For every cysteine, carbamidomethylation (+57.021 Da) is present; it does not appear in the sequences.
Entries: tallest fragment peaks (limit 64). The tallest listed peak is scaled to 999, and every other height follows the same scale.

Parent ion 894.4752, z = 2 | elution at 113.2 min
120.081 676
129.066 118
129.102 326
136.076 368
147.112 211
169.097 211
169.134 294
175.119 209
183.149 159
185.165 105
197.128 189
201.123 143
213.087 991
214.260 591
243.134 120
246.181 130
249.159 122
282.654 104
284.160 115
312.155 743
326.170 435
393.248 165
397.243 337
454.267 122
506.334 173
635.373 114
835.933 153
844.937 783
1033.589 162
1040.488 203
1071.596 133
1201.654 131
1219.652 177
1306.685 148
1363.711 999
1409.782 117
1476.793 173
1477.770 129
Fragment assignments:
147.112	y1 +K
246.181	y2 +V
393.248	y3 +F
506.334	y4 +L
635.373	y5 +E
1033.589	y9
1219.652	y11 +GE
1306.685	y12 +S
1363.711	y13 +G
1476.793	y14 +I
844.937	y16^2 +PD
197.128	b2 +VP
312.155	b3 +D
1040.488	b11
129.102	y1-H2O
1201.654	y11-H2O
835.933	y16-H2O^2
169.134	a2
284.160	a3
213.087	int PD
243.134	int IE
326.170	int PDI
120.081	immonium F
Proposed sequence: VPDIGSGEGEVIELFVK
Est. probability: 0.99
Runners-up: n/a
Modified residues: none
Chemical formula: C81H130N18O27
Monoisotopic mass: 1786.9353 Da
Share of listed intensity explained: 72%
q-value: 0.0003
Measured neutral mass: 1786.936 Da
Residues whose order the peaks leave open: G7-E8, G9-V11

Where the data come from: Peptides were generated by digestion with trypsin. The spectra were recorded on Q Exactive HF.